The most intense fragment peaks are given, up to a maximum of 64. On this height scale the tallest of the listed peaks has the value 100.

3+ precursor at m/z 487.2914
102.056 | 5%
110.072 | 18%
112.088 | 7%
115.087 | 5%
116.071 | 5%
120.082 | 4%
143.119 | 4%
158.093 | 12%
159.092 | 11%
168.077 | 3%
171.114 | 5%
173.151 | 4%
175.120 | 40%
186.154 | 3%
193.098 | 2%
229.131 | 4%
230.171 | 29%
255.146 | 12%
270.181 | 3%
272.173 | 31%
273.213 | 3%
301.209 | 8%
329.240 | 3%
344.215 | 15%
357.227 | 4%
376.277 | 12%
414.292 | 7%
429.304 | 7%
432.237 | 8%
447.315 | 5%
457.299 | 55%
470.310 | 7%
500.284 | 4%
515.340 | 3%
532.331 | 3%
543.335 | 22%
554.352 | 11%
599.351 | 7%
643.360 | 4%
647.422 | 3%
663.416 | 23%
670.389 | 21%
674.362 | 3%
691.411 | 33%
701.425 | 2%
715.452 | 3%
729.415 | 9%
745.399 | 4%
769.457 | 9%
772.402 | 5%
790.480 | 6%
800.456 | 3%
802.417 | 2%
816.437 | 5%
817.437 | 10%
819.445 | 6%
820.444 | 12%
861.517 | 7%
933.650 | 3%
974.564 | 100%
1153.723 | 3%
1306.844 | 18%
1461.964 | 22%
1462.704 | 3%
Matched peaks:
175.120 y1
272.173 y2
500.284 y4
599.351 y5
670.389 y6
769.457 y7
344.215 b1
457.299 b2
554.352 b3
691.411 b4
790.480 b5
861.517 b6
158.093 y1-NH3
255.146 y2-NH3
429.304 a2
663.416 a4
143.119 internal VA-CO
171.114 internal VA
270.181 internal VAV
102.056 immonium E
110.072 immonium H
112.088 immonium R-NH3
230.171 whole tag
Assignment: [+229.1629]-NLPHVAVVEPR [99%]
Modifications: a TMT 6/10/11-plex tag on the N-terminus | Elemental formula: C63[13C]4H111N18[15N]O17 | Calculated mass: 1458.8510 Da | Precursor mass error: +0.9 ppm | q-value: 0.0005 | Source protein: Large ribosomal subunit protein uL4 (rplD, Q0K620) | Position in protein: 168-178 | Protein's organism: Cupriavidus necator | Neutral mass: 1458.852 Da

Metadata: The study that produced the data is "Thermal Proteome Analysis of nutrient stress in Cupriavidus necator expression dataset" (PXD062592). organism=Cupriavidus necator H16. Recorded for this sample: strain: H16; material: cells. Digestion protease: trypsin. Instrument = Q Exactive. Where isotope peaks gave a fragment's charge, it was converted to its singly charged m/z.